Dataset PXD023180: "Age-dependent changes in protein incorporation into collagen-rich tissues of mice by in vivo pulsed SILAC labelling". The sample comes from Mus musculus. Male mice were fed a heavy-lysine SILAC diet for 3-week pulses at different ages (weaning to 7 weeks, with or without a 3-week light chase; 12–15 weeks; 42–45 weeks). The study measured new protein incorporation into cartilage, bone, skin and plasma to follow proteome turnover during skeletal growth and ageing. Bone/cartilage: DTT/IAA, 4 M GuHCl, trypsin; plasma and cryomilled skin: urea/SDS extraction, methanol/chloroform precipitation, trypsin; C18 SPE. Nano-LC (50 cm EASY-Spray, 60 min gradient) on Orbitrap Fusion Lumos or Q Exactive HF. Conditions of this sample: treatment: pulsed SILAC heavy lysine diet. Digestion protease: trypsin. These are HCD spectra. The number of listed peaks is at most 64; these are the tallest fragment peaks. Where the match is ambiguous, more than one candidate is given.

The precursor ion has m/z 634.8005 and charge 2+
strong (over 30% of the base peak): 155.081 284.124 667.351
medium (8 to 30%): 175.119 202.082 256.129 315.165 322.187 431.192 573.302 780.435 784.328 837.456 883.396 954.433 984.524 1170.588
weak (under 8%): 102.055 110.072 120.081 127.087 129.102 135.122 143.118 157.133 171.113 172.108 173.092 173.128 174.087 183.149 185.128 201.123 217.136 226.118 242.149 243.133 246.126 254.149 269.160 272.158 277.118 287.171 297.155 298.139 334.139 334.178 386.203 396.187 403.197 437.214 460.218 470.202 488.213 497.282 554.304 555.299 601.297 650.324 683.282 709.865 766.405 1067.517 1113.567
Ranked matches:
1) NSLAVTMDDFR, 99%
Modified residues: none
Formula: C53H85N15O19S
Calculated monoisotopic mass: 1267.5867 Da
Mass error: -0.2 ppm
Explained intensity: 28%
Bond coverage: 8 of 10
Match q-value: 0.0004
Protein's organism: Mus musculus
Order not shown by the fragments: N1-S2, M7-D8
Annotation: 120.081 (F immonium), 174.087 (a2), 175.119 (y1), 202.082 (b2), 254.149 (int. SLA-H2O), 272.158 (int. SLA), 287.171 (a3), 297.155 (b3-H2O), 298.139 (b3-NH3), 315.165 (b3), 322.187 (y2), 386.203 (b4), 403.197 (int. AVTM), 437.214 (y3), 683.282 (y5), 784.328 (y6), 883.396 (y7), 954.433 (y8), 1067.517 (y9)